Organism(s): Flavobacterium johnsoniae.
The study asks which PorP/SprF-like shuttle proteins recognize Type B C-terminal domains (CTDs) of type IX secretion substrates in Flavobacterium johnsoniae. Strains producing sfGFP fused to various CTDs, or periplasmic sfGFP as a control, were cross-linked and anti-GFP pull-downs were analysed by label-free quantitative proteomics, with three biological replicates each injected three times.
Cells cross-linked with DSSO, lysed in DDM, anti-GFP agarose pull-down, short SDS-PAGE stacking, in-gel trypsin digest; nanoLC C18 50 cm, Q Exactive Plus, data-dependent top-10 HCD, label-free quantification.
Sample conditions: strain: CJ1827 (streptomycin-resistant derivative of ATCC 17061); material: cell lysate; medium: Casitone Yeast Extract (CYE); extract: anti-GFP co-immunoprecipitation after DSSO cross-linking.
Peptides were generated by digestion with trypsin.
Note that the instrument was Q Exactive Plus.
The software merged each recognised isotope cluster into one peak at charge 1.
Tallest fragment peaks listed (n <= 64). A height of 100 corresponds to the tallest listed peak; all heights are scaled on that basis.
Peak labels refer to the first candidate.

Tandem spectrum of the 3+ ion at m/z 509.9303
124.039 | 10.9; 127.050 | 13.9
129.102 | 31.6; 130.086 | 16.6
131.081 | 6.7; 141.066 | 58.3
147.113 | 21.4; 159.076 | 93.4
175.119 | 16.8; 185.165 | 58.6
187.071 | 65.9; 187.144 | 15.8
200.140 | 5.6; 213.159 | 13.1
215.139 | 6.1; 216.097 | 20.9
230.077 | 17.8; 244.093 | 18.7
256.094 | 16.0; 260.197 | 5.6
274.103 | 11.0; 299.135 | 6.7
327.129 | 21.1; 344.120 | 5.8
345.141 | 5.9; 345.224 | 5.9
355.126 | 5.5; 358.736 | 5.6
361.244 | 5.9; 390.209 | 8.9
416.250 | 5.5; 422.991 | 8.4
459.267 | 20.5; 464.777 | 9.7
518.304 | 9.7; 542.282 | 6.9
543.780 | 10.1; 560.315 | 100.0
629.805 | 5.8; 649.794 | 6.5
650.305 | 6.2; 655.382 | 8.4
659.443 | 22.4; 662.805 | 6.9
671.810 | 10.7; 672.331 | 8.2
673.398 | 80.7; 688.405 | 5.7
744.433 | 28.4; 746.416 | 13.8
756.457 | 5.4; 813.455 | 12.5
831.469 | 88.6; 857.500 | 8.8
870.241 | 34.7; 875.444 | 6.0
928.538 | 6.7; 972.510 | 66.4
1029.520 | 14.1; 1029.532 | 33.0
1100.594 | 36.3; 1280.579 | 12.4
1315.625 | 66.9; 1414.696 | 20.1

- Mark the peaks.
  175.119 (y1), 390.209 (y3), 518.304 (y4), 746.416 (y6), 972.510 (y8), 543.780 (y9 2+), 629.805 (y10 2+), 1315.625 (y11), 1414.696 (y12), 213.159 (b2), 185.165 (a2), 344.120 (int GD[+57.0215]N)

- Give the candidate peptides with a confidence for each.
  IVGD[+57.0215]NPEDIKNTR (prob. 85%)

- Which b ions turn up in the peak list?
  b2.

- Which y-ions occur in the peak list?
  y1, y3, y4, y6, y8, y9, y10, y11 and y12.

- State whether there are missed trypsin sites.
  1; cleavage was missed after K10.

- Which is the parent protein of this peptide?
  Subtilase family protein (SAMN05444388_101751, A0A1M5H8U8), residues 262 to 274.